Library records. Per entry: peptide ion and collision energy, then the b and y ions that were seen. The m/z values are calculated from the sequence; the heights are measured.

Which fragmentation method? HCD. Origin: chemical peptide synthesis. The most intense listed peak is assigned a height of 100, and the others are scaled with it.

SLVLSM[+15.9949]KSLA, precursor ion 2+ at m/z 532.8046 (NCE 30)
201.123 100 b2
203.139 6 y2
300.192 47 b3
383.212 5 y7 2+
388.223 3 b7 2+
413.276 4 b4
418.266 9 y4
431.739 3 b8 2+
432.747 8 y8 2+
565.301 6 y5
652.333 47 y6
765.417 43 y7
775.438 9 b7
862.470 14 b8
864.486 23 y8

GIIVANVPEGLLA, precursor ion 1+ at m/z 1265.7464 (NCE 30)
171.113 4 b2
203.139 3 y2
284.197 32 b3
373.245 2 y4
383.265 17 b4
454.302 15 b5
568.345 18 b6
599.340 100 y6
667.414 38 b7
698.408 8 y7
950.531 2 b10
1063.615 3 b11

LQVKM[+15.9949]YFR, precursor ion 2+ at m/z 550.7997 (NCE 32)
175.119 13 y1
242.150 100 b2
322.187 6 y2
341.218 10 b3
380.694 10 y5 2+
430.228 22 y6 2+
485.251 47 y3
494.258 12 y7 2+
616.349 1 b5
632.286 23 y4
760.381 38 y5
779.412 2 b6
859.449 56 y6
987.508 4 y7

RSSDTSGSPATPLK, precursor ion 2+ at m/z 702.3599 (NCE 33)
147.113 30 y1
260.197 10 y2
357.250 100 y3
389.670 3 b8 2+
438.196 7 b9 2+
446.199 27 b4
458.297 12 y4
473.715 6 b10 2+
524.239 10 b11 2+
547.247 3 b5
572.765 5 b12 2+
626.387 10 y6
629.307 2 b13 2+
634.279 2 b6
691.301 4 b7
770.441 2 y8
778.333 36 b8
857.473 1 y9
946.422 21 b10
958.520 10 y10
1047.470 76 b11
1247.611 2 y13
1257.607 13 b13

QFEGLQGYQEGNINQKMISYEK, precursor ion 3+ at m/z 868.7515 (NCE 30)
147.113 28 y1
276.134 17 b2
276.155 20 y2
405.177 19 b3
439.219 31 y3
462.198 2 b4
526.251 81 y4
570.790 4 y9 2+
575.282 9 b5
627.332 7 y10 2+
639.335 31 y5
703.341 8 b6
712.864 31 y12 2+
770.375 48 y6
777.385 17 y13 2+
841.414 21 y14 2+
898.470 23 y7
922.946 18 y15 2+
951.457 100 y16 2+
1015.486 29 y17 2+
1026.529 17 y8
1072.028 3 y18 2+
1100.539 28 y19 2+
1140.572 38 y9
1165.050 21 b20 2+
1253.656 11 y10
1367.699 9 y11
1424.720 22 y12
1553.763 11 y13

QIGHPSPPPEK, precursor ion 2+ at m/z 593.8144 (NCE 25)
147.113 17 y1
242.150 8 b2
373.208 9 y3
436.230 27 b4
444.732 9 y8 2+
470.261 4 y4
473.243 14 y9 2+
520.762 3 b10 2+
529.785 4 y10 2+
567.314 44 y5
620.315 7 b6
654.346 4 y6
717.368 2 b7
751.398 100 y7
814.421 3 b8
888.457 3 y8
945.479 29 y9
1040.516 13 b10

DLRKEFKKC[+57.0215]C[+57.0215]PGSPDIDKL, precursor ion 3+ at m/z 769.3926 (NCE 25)
260.197 50 y2
683.342 75 b10 2+
760.379 50 b12 2+
803.895 25 b13 2+
909.935 75 b15 2+
966.477 75 b16 2+
1023.990 100 b17 2+

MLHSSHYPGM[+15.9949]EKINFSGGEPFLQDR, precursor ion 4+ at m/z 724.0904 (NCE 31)
175.119 21 y1
245.132 14 b2
290.146 6 y2
347.160 8 b6 2+
382.191 15 b3
388.208 70 y6 2+
418.204 19 y3
428.692 8 b7 2+
469.223 4 b4
531.289 34 y4
556.255 4 b5
625.955 3 b16 3+
643.768 3 b11 2+
678.357 34 y5
693.314 18 b6
706.984 2 b19 3+
764.358 5 b13 2+
775.410 100 y6
821.379 4 b14 2+
894.913 3 b15 2+
904.452 5 y7
938.429 4 b16 2+
961.474 8 y8
995.451 6 b18 2+
1018.495 15 y9
1019.489 19 y18 2+
1059.972 5 b19 2+
1105.527 10 y10
1252.596 4 y11
1286.529 2 b11
1366.639 4 y12
1479.723 2 y13

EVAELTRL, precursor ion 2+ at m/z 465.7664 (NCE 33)
229.118 10 b2
288.203 8 y2
300.155 2 b3
389.251 34 y3
502.335 66 y4
631.377 40 y5
702.414 100 y6
801.483 3 y7

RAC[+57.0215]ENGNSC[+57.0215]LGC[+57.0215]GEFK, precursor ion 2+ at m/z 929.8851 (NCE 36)
147.113 47 y1
294.181 100 y2
445.183 10 b8 2+
480.245 33 y4
517.219 10 b4
631.262 9 b5
640.276 12 y5
688.283 10 b6
697.297 42 y6
802.326 26 b7
889.358 32 b8
1049.389 45 b9
1162.473 28 b10
1219.494 32 b11
1565.589 13 b14

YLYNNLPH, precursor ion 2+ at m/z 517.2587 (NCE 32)
156.077 20 y1
253.130 100 y2
277.155 21 b2
366.214 5 y3
379.185 2 y6 2+
480.257 6 y4
594.299 16 y5
757.363 41 y6
870.447 9 y7